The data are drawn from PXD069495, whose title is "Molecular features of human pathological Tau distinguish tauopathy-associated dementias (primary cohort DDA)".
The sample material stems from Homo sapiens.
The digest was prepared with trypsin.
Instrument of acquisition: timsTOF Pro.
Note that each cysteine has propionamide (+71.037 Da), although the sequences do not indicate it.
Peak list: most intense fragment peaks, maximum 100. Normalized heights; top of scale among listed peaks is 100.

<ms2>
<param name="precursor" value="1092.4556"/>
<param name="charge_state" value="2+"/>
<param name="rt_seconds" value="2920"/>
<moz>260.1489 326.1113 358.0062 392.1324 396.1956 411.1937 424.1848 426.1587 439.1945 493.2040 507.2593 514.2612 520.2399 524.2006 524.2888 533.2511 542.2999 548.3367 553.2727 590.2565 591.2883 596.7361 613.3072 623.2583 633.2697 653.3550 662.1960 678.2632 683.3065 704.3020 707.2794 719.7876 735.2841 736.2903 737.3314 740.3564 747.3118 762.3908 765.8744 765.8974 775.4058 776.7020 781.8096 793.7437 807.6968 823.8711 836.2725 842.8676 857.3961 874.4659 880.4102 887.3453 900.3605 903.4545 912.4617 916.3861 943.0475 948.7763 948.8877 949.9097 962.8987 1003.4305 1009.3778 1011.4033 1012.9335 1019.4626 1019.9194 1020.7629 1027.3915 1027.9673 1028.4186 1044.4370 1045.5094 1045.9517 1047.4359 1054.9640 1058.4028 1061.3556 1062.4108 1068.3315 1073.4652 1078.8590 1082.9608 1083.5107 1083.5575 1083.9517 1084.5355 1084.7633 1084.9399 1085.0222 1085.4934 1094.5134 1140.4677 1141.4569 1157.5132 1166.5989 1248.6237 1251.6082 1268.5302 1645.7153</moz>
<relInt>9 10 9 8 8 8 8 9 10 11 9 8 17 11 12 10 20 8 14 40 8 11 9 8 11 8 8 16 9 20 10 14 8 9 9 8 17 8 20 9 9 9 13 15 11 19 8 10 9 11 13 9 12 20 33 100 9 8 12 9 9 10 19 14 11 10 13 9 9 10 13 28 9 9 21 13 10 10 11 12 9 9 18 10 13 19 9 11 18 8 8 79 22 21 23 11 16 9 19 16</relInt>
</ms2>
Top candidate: CLCTDGYEIQPDNPN[+0.9840]GCK (prob. 70%)
Observed mass: 2182.897 Da
Fragment ions: 424.1848 -> int. PDNP; 493.2040 -> y4; 590.2565 -> y5; 678.2632 -> b5; 704.3020 -> y6; 707.2794 -> a6; 735.2841 -> b6; 916.3861 -> y8; 948.8877 -> y16^2; 1009.3778 -> b8-H2O; 1027.3915 -> b8; 1044.4370 -> y9; 1083.9517 -> parent-NH3^2; 1140.4677 -> b9; 1157.5132 -> y10; 1268.5302 -> b10